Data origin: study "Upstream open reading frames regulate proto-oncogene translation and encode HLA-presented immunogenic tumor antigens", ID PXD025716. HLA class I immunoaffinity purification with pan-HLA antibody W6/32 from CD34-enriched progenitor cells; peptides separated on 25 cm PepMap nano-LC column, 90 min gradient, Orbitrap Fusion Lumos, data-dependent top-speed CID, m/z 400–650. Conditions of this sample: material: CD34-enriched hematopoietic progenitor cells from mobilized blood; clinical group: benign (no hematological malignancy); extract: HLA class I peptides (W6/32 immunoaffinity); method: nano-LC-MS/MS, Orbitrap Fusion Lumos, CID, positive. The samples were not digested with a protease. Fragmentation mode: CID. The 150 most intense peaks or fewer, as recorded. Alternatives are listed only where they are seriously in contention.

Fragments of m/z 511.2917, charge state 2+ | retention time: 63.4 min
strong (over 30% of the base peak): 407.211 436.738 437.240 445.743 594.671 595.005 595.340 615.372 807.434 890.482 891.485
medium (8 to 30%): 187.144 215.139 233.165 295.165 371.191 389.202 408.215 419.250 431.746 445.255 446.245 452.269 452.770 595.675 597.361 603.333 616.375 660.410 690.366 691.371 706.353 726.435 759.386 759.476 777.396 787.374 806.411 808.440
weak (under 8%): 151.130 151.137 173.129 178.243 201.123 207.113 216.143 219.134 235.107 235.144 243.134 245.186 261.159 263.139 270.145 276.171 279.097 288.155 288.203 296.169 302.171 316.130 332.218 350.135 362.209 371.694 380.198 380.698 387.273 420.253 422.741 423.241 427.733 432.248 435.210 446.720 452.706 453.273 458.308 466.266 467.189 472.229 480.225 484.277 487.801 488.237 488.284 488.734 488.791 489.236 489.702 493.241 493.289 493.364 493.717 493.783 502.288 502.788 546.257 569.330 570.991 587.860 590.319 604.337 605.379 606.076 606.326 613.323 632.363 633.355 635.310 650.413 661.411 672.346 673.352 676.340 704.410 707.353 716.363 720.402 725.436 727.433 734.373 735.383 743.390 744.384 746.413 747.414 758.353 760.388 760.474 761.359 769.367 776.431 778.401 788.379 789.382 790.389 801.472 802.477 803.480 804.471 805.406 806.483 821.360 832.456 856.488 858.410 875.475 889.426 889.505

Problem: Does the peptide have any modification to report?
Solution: No, there is none to report.

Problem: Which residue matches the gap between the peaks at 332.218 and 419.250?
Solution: Subtraction gives 87.032, which matches the residue mass of serine (S) (87.032).

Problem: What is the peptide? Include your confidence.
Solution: KFMPVSSLI
Estimated confidence: 0.90
Alternative assignments: -

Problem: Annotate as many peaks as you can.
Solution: 173.13 -> int SL-CO, 201.12 -> int SL, 245.19 -> y2, 270.15 -> int SSL-H2O, 276.17 -> b2, 288.16 -> int SSL, 302.17 -> b5^2, 332.22 -> y3, 371.19 -> int PVSS, 380.20 -> b7-H2O^2, 380.70 -> b7-H2O^2 M+1, 389.20 -> b7^2, 407.21 -> b3, 408.22 -> b3 M+1, 419.25 -> y4, 420.25 -> y4 M+1, 436.74 -> b8-H2O^2, 437.24 -> b8-H2O^2 M+1, 445.74 -> b8^2, 446.25 -> b8^2 M+1, 484.28 -> int PVSSL, 502.29 -> precursor-H2O^2, 502.79 -> precursor-H2O^2 M+1, 597.36 -> y6-H2O, 603.33 -> b5, 604.34 -> b5 M+1, 615.37 -> y6, 616.38 -> y6 M+1, 690.37 -> b6, 691.37 -> b6 M+1, 746.41 -> y7, 747.41 -> y7 M+1, 759.39 -> b7-H2O, 760.39 -> b7-H2O M+1, 777.40 -> b7, 778.40 -> b7 M+1, 875.48 -> y8-H2O, 890.48 -> b8, 891.49 -> b8 M+1

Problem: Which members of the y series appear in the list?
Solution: y2, y3, y4, y6 and y7.

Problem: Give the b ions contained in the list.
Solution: b2, b3, b5, b6, b7 and b8.

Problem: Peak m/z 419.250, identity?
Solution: m/z 419.250 is y4: the last 4 residues (SSLI), charge 1+.

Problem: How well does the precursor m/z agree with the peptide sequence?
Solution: Taking 511.2912 as the calculated m/z, the error equals +1.0 ppm.